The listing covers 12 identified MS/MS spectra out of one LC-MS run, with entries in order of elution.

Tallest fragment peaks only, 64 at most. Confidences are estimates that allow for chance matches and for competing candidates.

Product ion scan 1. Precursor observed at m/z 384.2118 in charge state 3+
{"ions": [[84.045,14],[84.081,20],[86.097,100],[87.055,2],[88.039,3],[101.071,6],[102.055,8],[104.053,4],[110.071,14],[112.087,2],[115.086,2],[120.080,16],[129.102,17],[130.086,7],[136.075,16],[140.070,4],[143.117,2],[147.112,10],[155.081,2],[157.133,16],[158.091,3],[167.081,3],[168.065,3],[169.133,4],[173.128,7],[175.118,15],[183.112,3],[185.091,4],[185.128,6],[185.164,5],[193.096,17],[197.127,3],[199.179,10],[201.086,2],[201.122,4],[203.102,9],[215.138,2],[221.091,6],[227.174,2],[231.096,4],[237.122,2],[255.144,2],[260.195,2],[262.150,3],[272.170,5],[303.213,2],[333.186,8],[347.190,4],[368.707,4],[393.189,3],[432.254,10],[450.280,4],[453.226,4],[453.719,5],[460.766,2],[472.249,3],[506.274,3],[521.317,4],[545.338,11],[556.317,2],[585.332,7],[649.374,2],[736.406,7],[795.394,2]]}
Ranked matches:
1) TEALSQAFRK | very high, 99%
Molecular formula: C50H83N15O16
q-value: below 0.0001
Protein: RuvB-like helicase (RUVBL2, A0A671U7G8)
Observed mass: 1149.614 Da
Residues the ladder does not order: T1-E2, A3-L4
Peak annotations: 84.045 (imm. E-18); 84.081 (imm. K-17); 86.097 (imm. L/I); 101.071 (imm. Q); 102.055 (imm. E); 112.087 (imm. R-17); 120.080 (imm. F); 129.102 (y1-18); 130.086 (y1-17); 147.112 (y1); 203.102 (a2); 231.096 (b2); 303.213 (y2); 368.707 (y6^2+); 450.280 (y3); 460.766 (y8^2+); 521.317 (y4); 649.374 (y5); 736.406 (y6)

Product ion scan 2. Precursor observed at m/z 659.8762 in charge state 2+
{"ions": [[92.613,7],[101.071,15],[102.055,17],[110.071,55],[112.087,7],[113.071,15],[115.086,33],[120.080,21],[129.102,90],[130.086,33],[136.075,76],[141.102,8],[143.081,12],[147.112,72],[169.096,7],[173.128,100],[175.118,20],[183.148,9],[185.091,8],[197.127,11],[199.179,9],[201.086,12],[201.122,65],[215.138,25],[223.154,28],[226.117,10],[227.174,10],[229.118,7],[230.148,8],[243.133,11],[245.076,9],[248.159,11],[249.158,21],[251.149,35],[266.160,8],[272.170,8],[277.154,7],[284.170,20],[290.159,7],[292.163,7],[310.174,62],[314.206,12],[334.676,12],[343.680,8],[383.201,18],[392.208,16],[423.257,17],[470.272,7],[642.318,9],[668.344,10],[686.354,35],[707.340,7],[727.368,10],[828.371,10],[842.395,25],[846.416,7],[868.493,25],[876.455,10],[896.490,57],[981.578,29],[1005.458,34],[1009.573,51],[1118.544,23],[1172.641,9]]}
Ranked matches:
1) RQVGSGTPIIYK | high, 90%
Molecular formula: C59H99N17O17
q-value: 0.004
Protein: Lamin A (LMNA, A0A671W445)
Observed mass: 1317.738 Da
Residues the ladder does not order: R1-T7
Peak annotations: 101.071 (imm. Q); 112.087 (imm. R-17); 129.102 (y1-18); 130.086 (y1-17); 136.075 (imm. Y); 147.112 (y1); 292.163 (y2-18); 310.174 (y2); 334.676 (b7-18^2+); 343.680 (b7^2+); 383.201 (b8-18^2+); 392.208 (b8^2+); 423.257 (y3); 668.344 (b7-18); 686.354 (b7); 868.493 (a9); 896.490 (b9); 981.578 (a10); 1009.573 (b10); 1172.641 (b11)
Probably mixed in: SILYDEQSVHK (2+), giving 201.122 (b2); 284.170 (y2); 314.206 (b3); 470.272 (y4); 727.368 (y6); 842.395 (y7); 1005.458 (y8); 1118.544 (y9)

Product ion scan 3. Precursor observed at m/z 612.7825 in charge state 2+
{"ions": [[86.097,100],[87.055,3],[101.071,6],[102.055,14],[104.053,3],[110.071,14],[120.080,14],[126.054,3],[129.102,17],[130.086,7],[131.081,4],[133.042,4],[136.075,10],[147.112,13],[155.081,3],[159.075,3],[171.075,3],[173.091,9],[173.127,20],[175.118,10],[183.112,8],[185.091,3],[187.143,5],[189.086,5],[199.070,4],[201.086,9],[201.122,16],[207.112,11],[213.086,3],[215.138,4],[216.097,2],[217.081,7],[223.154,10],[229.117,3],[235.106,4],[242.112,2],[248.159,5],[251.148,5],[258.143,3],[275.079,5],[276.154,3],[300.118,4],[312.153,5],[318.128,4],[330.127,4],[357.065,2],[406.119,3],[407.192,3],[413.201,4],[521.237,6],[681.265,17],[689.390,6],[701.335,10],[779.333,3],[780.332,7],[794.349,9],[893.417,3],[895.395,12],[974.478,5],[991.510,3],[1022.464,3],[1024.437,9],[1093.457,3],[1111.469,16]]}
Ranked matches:
1) ISETIC[Carbamidomethyl]NMEK | very high, 99%
Molecular formula: C49H85N13O19S2
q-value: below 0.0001
Protein: Formin binding protein 1-like (FNBP1L, A0A671VM77)
Observed mass: 1223.550 Da
Residues the ladder does not order: none
Peak annotations: 86.097 (imm. L/I); 87.055 (imm. N); 102.055 (imm. E); 104.053 (imm. M); 129.102 (y1-18); 130.086 (y1-17); 133.042 (imm. C(cam)); 147.112 (y1); 173.127 (a2); 183.112 (b2-18); 187.143 (internal TI-28); 189.086 (internal SE-28); 199.070 (internal SE-18); 201.122 (b2); 215.138 (internal TI); 217.081 (internal SE); 258.143 (y2-18); 275.079 (internal C[Carbamidomethyl]N); 276.154 (y2); 300.118 (internal SET-18); 312.153 (b3-18); 318.128 (internal SET); 406.119 (internal C[Carbamidomethyl]NM); 407.192 (y3); 413.201 (b4-18); 521.237 (y4); 681.265 (y5); 794.349 (y6); 895.395 (y7); 1024.437 (y8); 1093.457 (y9-18); 1111.469 (y9)

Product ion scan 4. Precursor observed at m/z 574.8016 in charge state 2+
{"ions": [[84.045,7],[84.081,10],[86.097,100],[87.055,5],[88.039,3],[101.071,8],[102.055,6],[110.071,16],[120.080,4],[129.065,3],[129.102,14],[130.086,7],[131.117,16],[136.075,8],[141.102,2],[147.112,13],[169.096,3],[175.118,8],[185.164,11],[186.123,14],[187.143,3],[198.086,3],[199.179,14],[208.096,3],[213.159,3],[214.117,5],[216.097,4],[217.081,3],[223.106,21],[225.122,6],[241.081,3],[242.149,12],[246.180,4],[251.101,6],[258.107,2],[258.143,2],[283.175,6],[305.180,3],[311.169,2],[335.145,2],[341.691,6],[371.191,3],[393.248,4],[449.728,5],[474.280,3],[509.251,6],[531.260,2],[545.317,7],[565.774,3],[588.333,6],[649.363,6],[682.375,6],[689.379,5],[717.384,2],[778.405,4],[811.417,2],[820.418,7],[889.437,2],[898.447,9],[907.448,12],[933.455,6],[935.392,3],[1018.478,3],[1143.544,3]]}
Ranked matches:
1) LQEEGAQFVK | very high, 99%
Molecular formula: C51H81N13O17
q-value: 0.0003
Protein: Podocan (PODN, A0A671UXV2)
Observed mass: 1147.589 Da
Residues the ladder does not order: L1-Q2, G5-Q7
Peak annotations: 84.045 (imm. E-18); 84.081 (imm. K-17); 86.097 (imm. L/I); 101.071 (imm. Q); 102.055 (imm. E); 120.080 (imm. F); 129.102 (y1-18); 130.086 (y1-17); 147.112 (y1); 225.122 (b2-17); 242.149 (b2); 246.180 (y2); 258.107 (internal EGA); 371.191 (b3); 393.248 (y3); 509.251 (y9-18^2+); 649.363 (y6); 778.405 (y7); 889.437 (y8-18); 907.448 (y8); 1018.478 (y9-17)
Probably mixed in: SYSEHAWIR (2+), giving 175.118 (y1); 251.101 (b2); 474.280 (y3); 545.317 (y4); 682.375 (y5); 811.417 (y6); 898.447 (y7)

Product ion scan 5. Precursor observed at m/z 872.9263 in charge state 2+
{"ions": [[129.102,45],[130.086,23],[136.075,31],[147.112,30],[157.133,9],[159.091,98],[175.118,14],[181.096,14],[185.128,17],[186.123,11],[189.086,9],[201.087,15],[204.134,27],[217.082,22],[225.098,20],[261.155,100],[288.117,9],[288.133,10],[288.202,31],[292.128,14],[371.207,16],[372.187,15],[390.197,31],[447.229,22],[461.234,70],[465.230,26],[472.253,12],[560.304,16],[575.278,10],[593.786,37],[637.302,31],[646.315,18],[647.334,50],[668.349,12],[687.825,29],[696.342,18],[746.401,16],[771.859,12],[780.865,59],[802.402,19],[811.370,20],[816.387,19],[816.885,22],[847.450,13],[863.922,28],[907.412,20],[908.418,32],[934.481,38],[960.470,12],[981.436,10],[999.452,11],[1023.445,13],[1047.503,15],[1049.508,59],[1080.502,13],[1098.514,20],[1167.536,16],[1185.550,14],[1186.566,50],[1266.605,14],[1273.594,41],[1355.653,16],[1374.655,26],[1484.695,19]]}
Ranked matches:
1) LAWTSHDSTVSVAEGGK | very high, 99%
Molecular formula: C75H117N21O27
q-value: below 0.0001
Protein: Actin-related protein 2/3 complex subunit (ARPC1B, A0A671U5M1)
Observed mass: 1743.838 Da
Residues the ladder does not order: none
Peak annotations: 129.102 (y1-18); 130.086 (y1-17); 147.112 (y1); 157.133 (a2); 159.091 (imm. W); 185.128 (b2); 186.123 (y2-18); 189.086 (internal TS); 201.087 (internal AE); 204.134 (y2); 225.098 (internal SH); 261.155 (y3); 288.133 (internal WT); 371.207 (b3); 372.187 (y4-18); 390.197 (y4); 461.234 (y5); 472.253 (b4); 560.304 (y6); 593.786 (y12^2+); 637.302 (y13^2+); 647.334 (y7); 668.349 (a6); 687.825 (y14^2+); 696.342 (b6); 746.401 (y8); 771.859 (y15-18^2+); 780.865 (y15^2+); 811.370 (b7); 816.387 (y16^2+); 816.885 (y16^2+ isotope); 847.450 (y9); 863.922 (precursor-18^2+); 934.481 (y10); 981.436 (b9-18); 999.452 (b9); 1049.508 (y11); 1080.502 (b10-18); 1098.514 (b10); 1167.536 (b11-18); 1185.550 (b11); 1186.566 (y12); 1266.605 (b12-18); 1273.594 (y13); 1355.653 (b13); 1374.655 (y14); 1484.695 (b14)
Probably mixed in: YQEM[Oxidation]QSSAGVAGDDLR (2+), giving 175.118 (y1); 288.202 (y2); 292.128 (b2); 575.278 (y5); 646.315 (y6); 802.402 (y8); 960.470 (y10); 1047.503 (y11)

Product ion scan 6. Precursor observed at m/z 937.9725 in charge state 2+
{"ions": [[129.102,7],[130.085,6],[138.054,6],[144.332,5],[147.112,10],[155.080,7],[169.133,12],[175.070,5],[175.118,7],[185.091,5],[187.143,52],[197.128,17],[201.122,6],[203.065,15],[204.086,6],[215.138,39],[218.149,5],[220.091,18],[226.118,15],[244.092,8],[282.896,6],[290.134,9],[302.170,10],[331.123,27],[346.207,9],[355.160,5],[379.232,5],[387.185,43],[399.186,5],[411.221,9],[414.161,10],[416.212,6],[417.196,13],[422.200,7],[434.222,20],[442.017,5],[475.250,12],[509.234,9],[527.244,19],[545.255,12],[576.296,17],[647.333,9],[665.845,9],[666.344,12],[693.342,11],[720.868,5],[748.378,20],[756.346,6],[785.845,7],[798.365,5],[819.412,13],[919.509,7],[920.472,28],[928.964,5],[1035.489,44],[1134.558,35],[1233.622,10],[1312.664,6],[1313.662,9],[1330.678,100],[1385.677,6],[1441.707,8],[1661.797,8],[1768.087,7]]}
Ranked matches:
1) TLSDQPVVDTATATEQAK | very high, 99%
Molecular formula: C78H131N21O32
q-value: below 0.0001
Protein: Negative elongation factor E (NELFE, A0A671WRH0)
Observed mass: 1873.930 Da
Residues the ladder does not order: T1-L2
Peak annotations: 129.102 (y1-18); 130.085 (y1-17); 147.112 (y1); 175.070 (internal SD-28); 187.143 (a2); 197.128 (b2-18); 201.122 (y2-17); 203.065 (internal SD); 215.138 (b2); 218.149 (y2); 226.118 (internal QP); 244.092 (internal DQ); 302.170 (b3); 331.123 (internal SDQ); 346.207 (y3); 387.185 (internal VDTA); 399.186 (b4-18); 411.221 (internal PVVD); 417.196 (b4); 475.250 (y4); 527.244 (b5-18); 545.255 (b5); 576.296 (y5); 647.333 (y6); 665.845 (y13^2+); 666.344 (y13^2+ isotope); 720.868 (y14-18^2+); 748.378 (y7); 819.412 (y8); 920.472 (y9); 928.964 (precursor-18^2+); 1035.489 (y10); 1134.558 (y11); 1233.622 (y12); 1312.664 (y13-18); 1313.662 (y13-17); 1330.678 (y13); 1441.707 (y14-17)

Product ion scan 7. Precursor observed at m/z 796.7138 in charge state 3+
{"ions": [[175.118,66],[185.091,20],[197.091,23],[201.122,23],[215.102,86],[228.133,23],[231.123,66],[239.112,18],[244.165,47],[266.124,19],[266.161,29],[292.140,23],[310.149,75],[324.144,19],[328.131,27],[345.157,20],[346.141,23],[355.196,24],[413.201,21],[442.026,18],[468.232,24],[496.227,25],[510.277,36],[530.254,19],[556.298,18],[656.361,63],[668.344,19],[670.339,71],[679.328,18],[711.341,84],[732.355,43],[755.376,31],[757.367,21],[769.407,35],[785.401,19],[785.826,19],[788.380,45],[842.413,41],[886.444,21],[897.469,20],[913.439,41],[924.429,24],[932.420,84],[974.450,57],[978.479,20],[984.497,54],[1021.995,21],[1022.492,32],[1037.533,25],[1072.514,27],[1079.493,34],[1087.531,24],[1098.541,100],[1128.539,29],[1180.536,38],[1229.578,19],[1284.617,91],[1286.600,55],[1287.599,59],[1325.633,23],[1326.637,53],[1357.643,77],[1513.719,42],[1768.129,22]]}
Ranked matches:
1) [Acetyl]-ATMSGGTNLGVAGTSQASSGTPTHR | very high, 99%
Molecular formula: C95H158N32O38S
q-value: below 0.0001
Protein: SWI/SNF related BAF chromatin remodeling complex subunit C1b (smarcc1b, A0A671WCS0)
Observed mass: 2387.120 Da
Residues the ladder does not order: A1-T2, G5-L9, S15-Q16, G20-T21, P22-H24
Peak annotations: 175.118 (y1); 197.091 (b2-18); 215.102 (b2); 228.133 (internal GVA); 328.131 (b3-18); 346.141 (b3); 413.201 (y8-17^2+); 510.277 (y4); 668.344 (y6); 679.328 (y14^2+); 755.376 (y7); 757.367 (y16^2+); 842.413 (y8); 913.439 (y9); 932.420 (b10); 978.479 (y21^2+); 1021.995 (y22^2+); 1022.492 (y22^2+ isotope); 1087.531 (y23^2+); 1128.539 (y11); 1229.578 (y12); 1286.600 (y13); 1287.599 (y13 isotope); 1357.643 (y14); 1513.719 (y16)
Probably mixed in: ATHWNSQVGGPFHR (2+), giving 310.149 (b3); 496.227 (b4); 556.298 (y4); 670.339 (y6); 769.407 (y7); 897.469 (y8); 924.429 (b8); 984.497 (y9); 1098.541 (y10); 1284.617 (y11)

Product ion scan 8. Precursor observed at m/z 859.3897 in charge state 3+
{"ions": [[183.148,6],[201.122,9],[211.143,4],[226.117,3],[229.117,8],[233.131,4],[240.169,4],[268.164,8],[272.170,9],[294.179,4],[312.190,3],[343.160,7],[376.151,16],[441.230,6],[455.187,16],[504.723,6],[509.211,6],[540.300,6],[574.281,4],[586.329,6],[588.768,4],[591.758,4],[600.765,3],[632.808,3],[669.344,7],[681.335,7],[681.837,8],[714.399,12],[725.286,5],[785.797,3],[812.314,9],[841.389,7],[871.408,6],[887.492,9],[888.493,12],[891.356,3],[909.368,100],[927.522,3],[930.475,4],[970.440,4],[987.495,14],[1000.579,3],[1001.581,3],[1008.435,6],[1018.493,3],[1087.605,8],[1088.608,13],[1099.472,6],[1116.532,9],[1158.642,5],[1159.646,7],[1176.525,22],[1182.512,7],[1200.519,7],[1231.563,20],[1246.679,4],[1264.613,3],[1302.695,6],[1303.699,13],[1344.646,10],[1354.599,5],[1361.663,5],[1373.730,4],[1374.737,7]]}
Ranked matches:
1) TVPITEVEGDEETPAVPSSESSC[Carbamidomethyl]R | high, 90%
Molecular formula: C105H170N28O45S
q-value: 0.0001
Protein: Sperm associated antigen 1 (SPAG1, A0A671VBE9)
Observed mass: 2575.147 Da
Residues the ladder does not order: T1-V2, P3-T13, P14-A15, S19-E20, S21-R24
Peak annotations: 201.122 (b2); 268.164 (internal PAV); 294.179 (internal PIT-18); 312.190 (internal PIT); 441.230 (internal PITE); 455.187 (y8^2+); 504.723 (y9^2+); 509.211 (y4); 540.300 (internal PITEV); 588.768 (y11^2+); 669.344 (internal PITEVE); 725.286 (y6); 812.314 (y7); 891.356 (y8-18); 909.368 (y8); 1008.435 (y9); 1176.525 (y11)

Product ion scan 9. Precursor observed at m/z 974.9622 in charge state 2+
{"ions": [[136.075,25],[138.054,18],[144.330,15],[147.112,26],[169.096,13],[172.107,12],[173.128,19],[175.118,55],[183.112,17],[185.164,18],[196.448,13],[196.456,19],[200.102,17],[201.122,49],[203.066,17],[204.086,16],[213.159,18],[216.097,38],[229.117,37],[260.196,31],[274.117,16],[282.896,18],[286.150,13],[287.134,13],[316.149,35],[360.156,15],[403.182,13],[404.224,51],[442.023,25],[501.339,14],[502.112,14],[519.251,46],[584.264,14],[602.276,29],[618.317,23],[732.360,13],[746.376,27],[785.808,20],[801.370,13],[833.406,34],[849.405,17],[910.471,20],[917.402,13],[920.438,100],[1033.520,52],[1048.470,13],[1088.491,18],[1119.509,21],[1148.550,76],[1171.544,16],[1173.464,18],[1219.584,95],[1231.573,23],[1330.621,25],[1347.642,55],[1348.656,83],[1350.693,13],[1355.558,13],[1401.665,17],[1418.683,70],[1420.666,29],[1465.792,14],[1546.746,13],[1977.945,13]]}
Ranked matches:
1) SDLSQAQADLSSQVDTQR | very high, 99%
Molecular formula: C77H129N25O34
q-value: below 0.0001
Protein: GRIP and coiled-coil domain containing 2 (GCC2, A0A671X7U7)
Observed mass: 1947.910 Da
Residues the ladder does not order: S1-D2, T16-Q17
Peak annotations: 172.107 (internal QA-28); 173.128 (internal LS-28); 175.118 (y1); 183.112 (internal LS-18); 200.102 (internal QA); 201.122 (internal LS); 203.066 (b2); 216.097 (internal SQ); 229.117 (internal DL); 286.150 (y2-17); 287.134 (internal SQA); 316.149 (b3); 403.182 (b4); 404.224 (y3); 519.251 (y4); 584.264 (b6-18); 602.276 (b6); 618.317 (y5); 746.376 (y6); 801.370 (b8); 833.406 (y7); 920.438 (y8); 1033.520 (y9); 1148.550 (y10); 1219.584 (y11); 1330.621 (y12-17); 1347.642 (y12); 1348.656 (y12 isotope); 1401.665 (y13-17); 1418.683 (y13); 1546.746 (y14)

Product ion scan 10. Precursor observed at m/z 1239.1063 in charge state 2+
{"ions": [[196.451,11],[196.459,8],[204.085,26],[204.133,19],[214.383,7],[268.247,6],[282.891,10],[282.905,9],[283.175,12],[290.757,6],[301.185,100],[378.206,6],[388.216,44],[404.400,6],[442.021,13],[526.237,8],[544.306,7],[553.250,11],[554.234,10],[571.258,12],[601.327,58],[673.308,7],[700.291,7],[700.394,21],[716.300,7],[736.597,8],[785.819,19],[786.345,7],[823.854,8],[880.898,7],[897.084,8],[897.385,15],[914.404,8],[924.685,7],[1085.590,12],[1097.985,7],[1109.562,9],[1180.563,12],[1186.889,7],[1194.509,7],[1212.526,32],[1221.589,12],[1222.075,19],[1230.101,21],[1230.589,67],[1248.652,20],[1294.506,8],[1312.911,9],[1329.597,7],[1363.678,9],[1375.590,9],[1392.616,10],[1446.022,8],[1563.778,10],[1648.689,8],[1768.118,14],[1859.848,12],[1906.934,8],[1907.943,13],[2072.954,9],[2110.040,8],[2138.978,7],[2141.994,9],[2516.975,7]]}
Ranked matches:
1) QGTFHSQQSLDYGSQLVGGVSPGK | very high, 99%
Molecular formula: C107H165N31O37
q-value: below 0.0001
Protein: Succinate--CoA ligase [ADP/GDP-forming] subunit alpha, mitochondrial (SUCLG1, A0A671WV60)
Observed mass: 2476.198 Da
Residues the ladder does not order: Q1-H5, S6-Q7, S9-L10, G13-L16, G19-V20, G23-K24
Peak annotations: 204.133 (y2); 283.175 (y3-18); 301.185 (y3); 388.216 (y4); 544.306 (y6); 553.250 (b5-18); 554.234 (b5-17); 571.258 (b5); 601.327 (y7); 700.394 (y8); 786.345 (b7); 823.854 (b15-18^2+); 880.898 (b16-17^2+); 897.385 (b8-17); 914.404 (b8); 1085.590 (y12); 1212.526 (b11-17); 1230.101 (precursor-18^2+); 1230.589 (precursor-17^2+); 1248.652 (y13); 1363.678 (y14); 1375.590 (b12-17); 1392.616 (b12); 1563.778 (y16); 1859.848 (b17-17); 1906.934 (y19); 1907.943 (y19 isotope); 2072.954 (b20-17)

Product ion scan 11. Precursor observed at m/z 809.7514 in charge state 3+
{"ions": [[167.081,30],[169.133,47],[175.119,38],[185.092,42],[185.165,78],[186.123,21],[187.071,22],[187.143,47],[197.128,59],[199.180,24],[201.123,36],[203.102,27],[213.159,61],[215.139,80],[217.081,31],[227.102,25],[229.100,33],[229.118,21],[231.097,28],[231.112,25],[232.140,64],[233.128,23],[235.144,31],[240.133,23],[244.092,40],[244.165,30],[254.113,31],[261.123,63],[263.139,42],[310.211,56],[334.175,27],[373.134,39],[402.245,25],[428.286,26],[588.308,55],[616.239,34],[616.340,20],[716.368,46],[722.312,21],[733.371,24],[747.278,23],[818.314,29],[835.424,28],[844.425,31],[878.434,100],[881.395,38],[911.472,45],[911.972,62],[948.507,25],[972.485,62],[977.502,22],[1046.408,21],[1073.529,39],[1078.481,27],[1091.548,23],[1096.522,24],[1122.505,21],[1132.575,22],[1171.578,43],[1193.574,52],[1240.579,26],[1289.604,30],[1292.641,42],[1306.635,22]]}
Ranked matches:
1) LLQGQGVDTLLSETGAQQGEAVGR | high, 90%
Molecular formula: C101H171N31O38
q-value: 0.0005
Protein: fructose-2,6-bisphosphate 2-phosphatase (tigarb, A0A671W1H5)
Observed mass: 2426.232 Da
Residues the ladder does not order: L1-L11, S12-E13, G15-A16, G19-E20, A21-V22
Peak annotations: 175.119 (y1); 199.180 (a2); 232.140 (y2); 402.245 (y4); 588.308 (y6); 716.368 (y7); 844.425 (y8); 972.485 (y10); 1073.529 (y11); 1289.604 (y13)

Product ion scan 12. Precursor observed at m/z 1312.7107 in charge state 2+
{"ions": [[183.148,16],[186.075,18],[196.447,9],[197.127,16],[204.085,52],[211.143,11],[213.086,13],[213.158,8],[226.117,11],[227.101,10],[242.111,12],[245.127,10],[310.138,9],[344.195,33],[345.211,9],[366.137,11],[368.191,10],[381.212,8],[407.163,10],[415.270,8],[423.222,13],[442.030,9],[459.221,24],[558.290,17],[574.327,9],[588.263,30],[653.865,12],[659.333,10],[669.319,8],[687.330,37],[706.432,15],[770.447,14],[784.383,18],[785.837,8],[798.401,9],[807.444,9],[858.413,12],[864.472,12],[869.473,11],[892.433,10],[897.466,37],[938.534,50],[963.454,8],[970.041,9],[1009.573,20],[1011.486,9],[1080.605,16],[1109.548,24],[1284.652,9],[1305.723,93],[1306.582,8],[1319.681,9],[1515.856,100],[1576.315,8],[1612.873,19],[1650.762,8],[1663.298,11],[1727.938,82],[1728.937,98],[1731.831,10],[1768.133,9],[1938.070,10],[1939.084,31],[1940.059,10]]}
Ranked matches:
1) VPFVDEPIPDPIPQAAPAPVSAAVAR | very high, 98%
Molecular formula: C121H190N30O35
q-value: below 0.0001
Protein: Family with sequence similarity 83 member G (FAM83G, A0A671V3V3)
Observed mass: 2623.407 Da
Residues the ladder does not order: V1-P2, V4-D5, P9-D10, P11-I12, P13-Q14, P17-A18, P19-V20, S21-R26
Peak annotations: 183.148 (internal PI-28); 197.127 (b2); 211.143 (internal PI); 213.086 (internal PD); 226.117 (internal PQ); 227.101 (internal EP); 245.127 (internal PF); 310.138 (internal PDP); 344.195 (b3); 368.191 (internal PQAA); 423.222 (internal PIPD); 459.221 (internal PFVD); 558.290 (b5); 574.327 (y6); 588.263 (internal PFVDE); 659.333 (a6); 669.319 (b6-18); 687.330 (b6); 770.447 (y8); 784.383 (b7); 864.472 (y18^2+); 869.473 (a8); 897.466 (b8); 938.534 (y10); 1009.573 (y11); 1080.605 (y12); 1109.548 (b10); 1305.723 (y14); 1319.681 (b12); 1515.856 (y16); 1612.873 (y17-18); 1727.938 (y18); 1728.937 (y18 isotope); 1938.070 (y20)

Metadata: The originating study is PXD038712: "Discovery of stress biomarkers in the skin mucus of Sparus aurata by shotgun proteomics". The sample was sourced from Sparus aurata. Sample details: material: skin mucus; treatment: hypoxia. Protein digestion was performed with trypsin. The data come from Q Exactive.